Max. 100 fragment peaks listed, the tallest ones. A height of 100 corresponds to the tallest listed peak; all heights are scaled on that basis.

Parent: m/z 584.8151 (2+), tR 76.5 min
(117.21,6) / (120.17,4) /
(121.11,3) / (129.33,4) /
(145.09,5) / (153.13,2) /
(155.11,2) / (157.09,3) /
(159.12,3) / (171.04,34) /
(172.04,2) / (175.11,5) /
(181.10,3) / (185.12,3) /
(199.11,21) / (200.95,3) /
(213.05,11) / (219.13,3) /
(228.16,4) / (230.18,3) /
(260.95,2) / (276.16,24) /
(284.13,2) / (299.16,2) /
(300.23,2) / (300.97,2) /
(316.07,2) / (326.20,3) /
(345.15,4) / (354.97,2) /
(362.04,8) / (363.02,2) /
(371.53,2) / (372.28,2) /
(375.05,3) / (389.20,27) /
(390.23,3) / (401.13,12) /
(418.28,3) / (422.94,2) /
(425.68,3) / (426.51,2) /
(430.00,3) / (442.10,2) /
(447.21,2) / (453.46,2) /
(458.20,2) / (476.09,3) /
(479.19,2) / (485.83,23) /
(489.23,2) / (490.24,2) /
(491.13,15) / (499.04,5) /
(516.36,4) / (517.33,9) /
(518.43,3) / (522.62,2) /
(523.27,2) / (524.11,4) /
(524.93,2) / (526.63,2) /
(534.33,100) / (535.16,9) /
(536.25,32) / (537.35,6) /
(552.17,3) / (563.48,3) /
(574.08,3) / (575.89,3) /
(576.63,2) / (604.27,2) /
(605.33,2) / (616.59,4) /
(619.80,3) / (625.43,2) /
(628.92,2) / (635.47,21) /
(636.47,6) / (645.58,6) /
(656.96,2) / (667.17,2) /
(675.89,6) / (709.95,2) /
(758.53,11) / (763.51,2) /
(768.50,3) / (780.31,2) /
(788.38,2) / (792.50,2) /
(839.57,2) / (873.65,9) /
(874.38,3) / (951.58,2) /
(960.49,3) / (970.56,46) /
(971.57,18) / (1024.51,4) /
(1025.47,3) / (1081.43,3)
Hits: {"TPPDLEDLLR": "secure, 99%"}
PTMs: none
Monoisotopic mass: 1167.6136 Da
Precursor error: +1.8 ppm
Explained intensity: 48%
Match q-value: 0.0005
What each peak is:
* 171.04 = a2
* 175.11 = y1
* 181.10 = b2-H2O
* 199.11 = b2
* 401.13 = y3
* 485.83 = y8++
* 516.36 = y4
* 534.33 = y9++
* 635.47 = b6-H2O
* 636.47 = b6-H2O isotope
* 758.53 = y6
* 768.50 = b7
* 873.65 = y7
* 970.56 = y8
* 971.57 = y8 isotope

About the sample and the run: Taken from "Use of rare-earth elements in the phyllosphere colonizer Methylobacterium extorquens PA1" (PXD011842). Species sampled: Methylorubrum extorquens PA1. Sample details: strain: PA1; material: bacterial cells. Proteins were cut into peptides with trypsin. Acquisition details: instrument Orbitrap Fusion, fragmentation HCD. MS2 resolution: low (0.5 m/z tolerance).